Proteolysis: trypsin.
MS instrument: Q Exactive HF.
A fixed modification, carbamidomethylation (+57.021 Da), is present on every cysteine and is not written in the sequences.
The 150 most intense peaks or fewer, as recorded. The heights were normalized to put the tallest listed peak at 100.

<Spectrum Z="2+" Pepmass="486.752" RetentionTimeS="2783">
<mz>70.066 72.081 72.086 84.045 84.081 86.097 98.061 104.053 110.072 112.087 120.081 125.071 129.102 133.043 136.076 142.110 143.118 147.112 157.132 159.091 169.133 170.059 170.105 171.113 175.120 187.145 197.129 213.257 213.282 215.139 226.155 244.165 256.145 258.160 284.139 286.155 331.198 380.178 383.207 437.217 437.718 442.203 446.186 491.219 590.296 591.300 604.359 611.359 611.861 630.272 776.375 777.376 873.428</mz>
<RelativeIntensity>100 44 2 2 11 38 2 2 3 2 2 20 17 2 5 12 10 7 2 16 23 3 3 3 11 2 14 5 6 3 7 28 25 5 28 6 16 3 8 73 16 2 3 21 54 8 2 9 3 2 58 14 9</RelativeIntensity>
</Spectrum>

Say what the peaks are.
* 70.066 = Imm-P
* 72.081 = Imm-V
* 84.081 = Imm-K-NH3
* 129.102 = y1-H2O
* 133.043 = Imm-C(cam)
* 147.112 = y1
* 159.091 = Imm-W
* 169.133 = a2
* 197.129 = b2
* 226.155 = y2-H2O
* 244.165 = y2
* 256.145 = int(PW-CO)
* 258.160 = int(WV-CO)
* 284.139 = int(PW)
* 286.155 = int(WV)
* 331.198 = y3
* 380.178 = y6-NH3 2+
* 383.207 = b3
* 437.217 = y7 2+
* 437.718 = y7 2+ M+1
* 446.186 = int(WVC)
* 590.296 = y5
* 591.300 = y5 M+1
* 630.272 = int(PWVCS)
* 776.375 = y6
* 777.376 = y6 M+1
* 873.428 = y7

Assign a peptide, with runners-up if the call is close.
{"VPWVCSPK": "99%"}

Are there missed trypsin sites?
Count: 0.

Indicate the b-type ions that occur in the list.
b2 and b3.

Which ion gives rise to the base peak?
The peak at m/z 70.066 is the ion Imm-P, which here means the immonium ion of proline.

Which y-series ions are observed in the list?
y1, y2, y3, y5, y6 and y7.